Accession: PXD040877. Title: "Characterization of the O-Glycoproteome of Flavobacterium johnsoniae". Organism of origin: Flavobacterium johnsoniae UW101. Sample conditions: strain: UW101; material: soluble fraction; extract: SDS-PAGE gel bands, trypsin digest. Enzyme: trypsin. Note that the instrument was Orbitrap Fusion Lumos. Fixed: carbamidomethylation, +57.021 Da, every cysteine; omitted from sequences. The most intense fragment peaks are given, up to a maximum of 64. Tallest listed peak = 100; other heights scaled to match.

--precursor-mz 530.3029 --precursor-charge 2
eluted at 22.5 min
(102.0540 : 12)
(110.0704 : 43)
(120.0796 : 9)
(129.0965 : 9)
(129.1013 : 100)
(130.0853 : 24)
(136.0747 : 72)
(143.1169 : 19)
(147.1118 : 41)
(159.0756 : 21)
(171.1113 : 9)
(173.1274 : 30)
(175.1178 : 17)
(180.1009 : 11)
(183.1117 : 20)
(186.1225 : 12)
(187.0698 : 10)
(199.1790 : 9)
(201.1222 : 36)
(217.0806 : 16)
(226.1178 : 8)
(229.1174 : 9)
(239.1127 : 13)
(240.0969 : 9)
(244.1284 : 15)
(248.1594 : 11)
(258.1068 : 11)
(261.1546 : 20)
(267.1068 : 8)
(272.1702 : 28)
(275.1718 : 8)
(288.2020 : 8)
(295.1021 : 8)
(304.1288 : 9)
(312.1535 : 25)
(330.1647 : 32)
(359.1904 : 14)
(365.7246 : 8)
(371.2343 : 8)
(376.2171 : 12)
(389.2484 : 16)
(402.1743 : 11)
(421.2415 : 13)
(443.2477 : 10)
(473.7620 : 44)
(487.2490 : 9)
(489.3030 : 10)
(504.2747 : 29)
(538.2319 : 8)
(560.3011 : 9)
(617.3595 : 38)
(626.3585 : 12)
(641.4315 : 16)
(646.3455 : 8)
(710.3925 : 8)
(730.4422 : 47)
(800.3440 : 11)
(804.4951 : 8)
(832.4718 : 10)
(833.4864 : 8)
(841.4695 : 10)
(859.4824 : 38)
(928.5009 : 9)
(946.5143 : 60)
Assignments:
m/z 147.1118: y1
m/z 261.1546: y2
m/z 389.2484: y3
m/z 504.2747: y4
m/z 617.3595: y5
m/z 730.4422: y6
m/z 365.7246: y6 2+
m/z 859.4824: y7
m/z 946.5143: y8
m/z 473.7620: y8 2+
m/z 201.1222: b2
m/z 330.1647: b3
m/z 443.2477: b4
m/z 129.1013: y1-H2O
m/z 130.0853: y1-NH3
m/z 244.1284: y2-NH3
m/z 487.2490: y4-NH3
m/z 841.4695: y7-H2O
m/z 421.2415: y7-H2O 2+
m/z 928.5009: y8-H2O
m/z 183.1117: b2-H2O
m/z 312.1535: b3-H2O
m/z 173.1274: a2
m/z 217.0806: internal SE
m/z 229.1174: internal LD
m/z 102.0540: imm E
Matches:
- ISELLDKNK [near certain, 99%]
Mods: none
Chemical formula: C46H82N12O16
Calculated mass: 1058.5972 Da
Intensity explained: 58%
Bonds covered: 8 of 8
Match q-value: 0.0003
Organism: Flavobacterium johnsoniae
Neutral mass: 1058.591 Da
Order taken from the database: none